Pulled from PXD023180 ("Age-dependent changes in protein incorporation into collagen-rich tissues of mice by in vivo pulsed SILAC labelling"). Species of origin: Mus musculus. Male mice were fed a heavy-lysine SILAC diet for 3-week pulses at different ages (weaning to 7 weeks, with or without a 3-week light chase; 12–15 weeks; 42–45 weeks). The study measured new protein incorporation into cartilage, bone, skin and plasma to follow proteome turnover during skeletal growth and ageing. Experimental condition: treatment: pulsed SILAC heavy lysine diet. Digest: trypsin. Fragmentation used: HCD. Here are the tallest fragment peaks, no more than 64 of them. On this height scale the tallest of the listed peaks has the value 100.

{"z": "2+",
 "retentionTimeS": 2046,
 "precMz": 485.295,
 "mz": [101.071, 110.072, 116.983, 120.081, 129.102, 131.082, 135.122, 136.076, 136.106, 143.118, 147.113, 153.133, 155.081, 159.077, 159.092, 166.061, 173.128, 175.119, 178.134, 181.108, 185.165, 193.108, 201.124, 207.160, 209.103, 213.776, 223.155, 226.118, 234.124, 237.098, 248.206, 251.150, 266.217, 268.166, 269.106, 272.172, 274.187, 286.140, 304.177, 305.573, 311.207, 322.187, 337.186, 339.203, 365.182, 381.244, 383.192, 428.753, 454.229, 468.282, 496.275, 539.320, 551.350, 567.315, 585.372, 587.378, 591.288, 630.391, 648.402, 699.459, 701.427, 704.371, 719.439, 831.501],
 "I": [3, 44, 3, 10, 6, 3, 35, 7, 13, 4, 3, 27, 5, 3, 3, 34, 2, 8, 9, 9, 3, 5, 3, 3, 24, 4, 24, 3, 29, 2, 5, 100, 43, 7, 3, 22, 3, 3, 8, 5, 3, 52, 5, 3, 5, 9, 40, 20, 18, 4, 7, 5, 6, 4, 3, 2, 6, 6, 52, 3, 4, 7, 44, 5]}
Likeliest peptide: LHAPGLDLK(+6.02)
Confidence: 99%
Modified residues: a heavy SILAC label on K9
Theoretical neutral mass: 968.5750 Da
Share of listed intensity explained: 71%
Organism: Mus musculus
Measured neutral mass: 968.575 Da
Order not fixed by the main ion series: G5-L6
Labelled peaks:
| m/z | ion |
|---|---|
| 110.072 | imm. H |
| 135.122 | y1-H2O |
| 136.106 | y1-NH3 |
| 153.133 | y1 |
| 155.081 | internal PG |
| 181.108 | internal HA-CO |
| 209.103 | internal HA |
| 223.155 | a2 |
| 226.118 | internal APG |
| 248.206 | y2-H2O |
| 251.150 | b2 |
| 266.217 | y2 |
| 268.166 | internal PGL |
| 286.140 | internal GLD |
| 304.177 | b3-H2O |
| 322.187 | b3 |
| 339.203 | internal APGL |
| 381.244 | y3 |
| 383.192 | internal PGLD |
| 428.753 | y8^2+ |
| 496.275 | internal PGLDL |
| 551.350 | y5 |
| 630.391 | y6-H2O |
| 648.402 | y6 |
| 701.427 | y7-H2O |
| 704.371 | b7 |
| 719.439 | y7 |